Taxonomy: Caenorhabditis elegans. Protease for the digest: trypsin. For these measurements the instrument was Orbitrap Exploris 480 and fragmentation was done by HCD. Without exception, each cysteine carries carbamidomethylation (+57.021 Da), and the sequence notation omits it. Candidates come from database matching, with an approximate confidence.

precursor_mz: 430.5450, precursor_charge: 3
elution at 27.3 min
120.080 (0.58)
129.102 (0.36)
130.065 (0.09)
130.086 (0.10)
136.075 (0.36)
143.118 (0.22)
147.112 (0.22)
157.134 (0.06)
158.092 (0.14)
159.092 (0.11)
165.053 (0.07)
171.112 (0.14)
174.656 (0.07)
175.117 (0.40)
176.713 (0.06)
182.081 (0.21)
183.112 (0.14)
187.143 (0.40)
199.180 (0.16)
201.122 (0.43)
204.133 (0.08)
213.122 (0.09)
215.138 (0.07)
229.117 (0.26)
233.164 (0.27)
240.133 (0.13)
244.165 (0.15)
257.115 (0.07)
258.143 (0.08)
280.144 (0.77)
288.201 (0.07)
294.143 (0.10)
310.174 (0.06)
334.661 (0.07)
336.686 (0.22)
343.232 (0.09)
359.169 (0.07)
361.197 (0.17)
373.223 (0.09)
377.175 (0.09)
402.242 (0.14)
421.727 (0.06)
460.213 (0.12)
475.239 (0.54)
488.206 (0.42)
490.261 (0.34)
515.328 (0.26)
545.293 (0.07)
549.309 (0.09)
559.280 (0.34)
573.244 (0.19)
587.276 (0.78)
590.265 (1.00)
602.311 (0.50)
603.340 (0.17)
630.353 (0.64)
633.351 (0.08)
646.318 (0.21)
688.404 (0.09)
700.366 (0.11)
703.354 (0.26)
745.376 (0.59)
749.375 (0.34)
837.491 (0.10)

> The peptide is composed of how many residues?
Its length is 10 residues.

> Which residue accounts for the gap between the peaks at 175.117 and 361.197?
The two peaks differ by 186.080; this matches tryptophan (W), residue mass 186.079.

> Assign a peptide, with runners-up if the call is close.
SDREVLDNWR 99%

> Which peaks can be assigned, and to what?
y4 = 590.265; b5 = 587.276; y3 = 475.239; b4 = 488.206; y1 = 175.117; a5 = 559.280; y5 = 703.354; y4-17 = 573.244; y2 = 361.197; y1-17 = 158.092; a4 = 460.213; b6 = 700.366; imm W = 159.092; b5(2+) = 294.143; b3 = 359.169